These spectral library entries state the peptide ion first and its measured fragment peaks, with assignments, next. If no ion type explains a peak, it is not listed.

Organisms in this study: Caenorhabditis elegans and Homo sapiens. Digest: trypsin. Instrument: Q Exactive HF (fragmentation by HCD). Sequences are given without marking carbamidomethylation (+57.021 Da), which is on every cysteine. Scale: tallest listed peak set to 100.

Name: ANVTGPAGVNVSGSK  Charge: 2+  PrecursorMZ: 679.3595
129.102 74 y1-H2O
130.086 23 y1-NH3
147.113 50 y1
158.092 9 a2
169.060 11 b2-NH3
186.087 100 b2
226.118 11 int. GPA
228.133 13 int. AGV
240.133 12 int. VTG-H2O
258.144 9 int. VTG
285.156 20 b3
291.166 39 y3
378.195 12 y4
458.245 17 y10^2
747.394 17 y8
818.437 10 y9
915.492 27 y10
972.511 27 y11
Probability: 99%